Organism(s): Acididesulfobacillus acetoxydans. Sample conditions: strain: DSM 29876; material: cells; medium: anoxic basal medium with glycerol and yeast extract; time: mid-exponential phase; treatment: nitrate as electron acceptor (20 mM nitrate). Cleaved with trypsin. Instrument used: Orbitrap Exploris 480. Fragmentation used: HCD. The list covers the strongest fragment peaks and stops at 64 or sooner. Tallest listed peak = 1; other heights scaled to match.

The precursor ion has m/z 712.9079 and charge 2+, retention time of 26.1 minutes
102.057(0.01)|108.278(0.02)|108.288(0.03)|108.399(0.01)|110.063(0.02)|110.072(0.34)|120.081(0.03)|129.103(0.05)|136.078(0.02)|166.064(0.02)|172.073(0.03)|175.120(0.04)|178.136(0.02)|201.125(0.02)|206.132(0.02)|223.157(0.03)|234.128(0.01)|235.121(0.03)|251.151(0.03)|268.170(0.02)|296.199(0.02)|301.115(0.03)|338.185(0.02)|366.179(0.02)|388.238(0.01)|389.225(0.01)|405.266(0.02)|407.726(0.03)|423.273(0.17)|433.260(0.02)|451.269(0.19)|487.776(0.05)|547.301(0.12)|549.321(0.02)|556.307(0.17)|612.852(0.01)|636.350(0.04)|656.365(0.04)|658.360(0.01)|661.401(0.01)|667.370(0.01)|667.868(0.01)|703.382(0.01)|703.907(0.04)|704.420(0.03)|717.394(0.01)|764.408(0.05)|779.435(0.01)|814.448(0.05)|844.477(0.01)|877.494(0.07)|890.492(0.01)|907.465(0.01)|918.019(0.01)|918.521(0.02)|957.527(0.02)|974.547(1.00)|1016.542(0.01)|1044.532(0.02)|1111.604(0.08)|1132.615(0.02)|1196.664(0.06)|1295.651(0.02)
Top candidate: LSIHPLQSFAGVR
How sure: 0.99
Alternatives: n/a
Modified residues: none
Precursor mass error: +5.4 ppm
Intensity explained: 78%
Backbone bonds with an ion: 9 of 12
Protein match: 6-phosphogluconate dehydrogenase C-terminal domain-like (DEACI_0552, A0A8S0W1U4)
Neutral mass: 1423.801 Da
Matched peaks:
102.057(0.01) none|108.278(0.02) none|108.288(0.03) none|108.399(0.01) none|110.063(0.02) none|110.072(0.34) H immonium|120.081(0.03) F immonium|129.103(0.05) none|136.078(0.02) none|166.064(0.02) none|172.073(0.03) none|175.120(0.04) y1+|178.136(0.02) none|201.125(0.02) b2+|206.132(0.02) none|223.157(0.03) int IH-CO|234.128(0.01) none|235.121(0.03) int HP|251.151(0.03) int IH|268.170(0.02) none|296.199(0.02) b3-H2O+|301.115(0.03) none|338.185(0.02) int SIH|366.179(0.02) none|388.238(0.01) none|389.225(0.01) none|405.266(0.02) none|407.726(0.03) none|423.273(0.17) a4+|433.260(0.02) b4-H2O+|451.269(0.19) b4+|487.776(0.05) y9++|547.301(0.12) y10-H2O++|549.321(0.02) y5+|556.307(0.17) y10++|612.852(0.01) y11++|636.350(0.04) y6+|656.365(0.04) y12++|658.360(0.01) none|661.401(0.01) b6+|667.370(0.01) none|667.868(0.01) none|703.382(0.01) none|703.907(0.04) p-H2O++|704.420(0.03) none|717.394(0.01) none|764.408(0.05) y7+|779.435(0.01) none|814.448(0.05) none|844.477(0.01) none|877.494(0.07) y8+|890.492(0.01) none|907.465(0.01) none|918.019(0.01) none|918.521(0.02) none|957.527(0.02) y9-NH3+|974.547(1.00) y9+|1016.542(0.01) none|1044.532(0.02) none|1111.604(0.08) y10+|1132.615(0.02) none|1196.664(0.06) none|1295.651(0.02) none